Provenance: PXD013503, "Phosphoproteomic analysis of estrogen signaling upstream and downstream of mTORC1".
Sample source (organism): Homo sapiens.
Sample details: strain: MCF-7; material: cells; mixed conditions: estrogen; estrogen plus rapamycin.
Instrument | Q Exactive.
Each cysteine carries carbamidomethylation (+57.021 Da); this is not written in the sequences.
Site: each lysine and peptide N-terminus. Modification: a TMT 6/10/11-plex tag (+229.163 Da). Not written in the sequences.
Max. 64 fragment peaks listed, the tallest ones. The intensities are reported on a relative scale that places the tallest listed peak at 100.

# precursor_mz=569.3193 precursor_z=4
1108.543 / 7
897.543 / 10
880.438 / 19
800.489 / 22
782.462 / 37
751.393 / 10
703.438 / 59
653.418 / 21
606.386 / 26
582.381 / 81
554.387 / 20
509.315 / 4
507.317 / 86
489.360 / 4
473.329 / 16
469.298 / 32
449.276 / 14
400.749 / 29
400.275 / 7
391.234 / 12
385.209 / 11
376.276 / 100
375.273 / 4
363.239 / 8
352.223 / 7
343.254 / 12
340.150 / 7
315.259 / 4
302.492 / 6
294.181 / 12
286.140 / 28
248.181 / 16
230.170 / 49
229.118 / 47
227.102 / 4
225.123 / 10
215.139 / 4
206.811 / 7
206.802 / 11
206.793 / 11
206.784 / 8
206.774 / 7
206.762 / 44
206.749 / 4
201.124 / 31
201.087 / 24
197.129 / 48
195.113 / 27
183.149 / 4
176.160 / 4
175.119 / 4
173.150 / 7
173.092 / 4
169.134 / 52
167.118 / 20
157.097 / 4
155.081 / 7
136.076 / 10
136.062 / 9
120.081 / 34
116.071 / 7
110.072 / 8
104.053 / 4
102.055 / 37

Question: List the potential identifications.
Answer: LGS(ph)IAEIDLGVPPPVMK (near certain)

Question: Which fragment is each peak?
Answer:
- 102.055: Imm-E
- 104.053: Imm-M
- 157.097: internal GV
- 167.118: internal PP-CO
- 169.134: internal VP-CO
- 173.092: internal AE-CO
- 195.113: internal PP
- 197.129: internal VP
- 201.087: internal AE
- 201.124: internal ID-CO
- 229.118: internal ID
- 230.170: cleaved tag
- 286.140: internal DLG
- 294.181: internal VPP
- 315.259: a1
- 343.254: b1
- 352.223: y4++
- 376.276: y1
- 385.209: internal DLGV
- 391.234: internal VPPP
- 400.275: b2
- 400.749: y5++
- 449.276: y6++
- 469.298: b3-H3PO4
- 507.317: y2
- 582.381: b4-H3PO4
- 606.386: y3
- 653.418: b5-H3PO4
- 703.438: y4
- 751.393: b5
- 782.462: b6-H3PO4
- 800.489: y5
- 880.438: b6
- 897.543: y6
- 1108.543: b8

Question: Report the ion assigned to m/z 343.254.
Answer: For m/z 343.254, the assignment is b1: the first residue (L), charge 1+.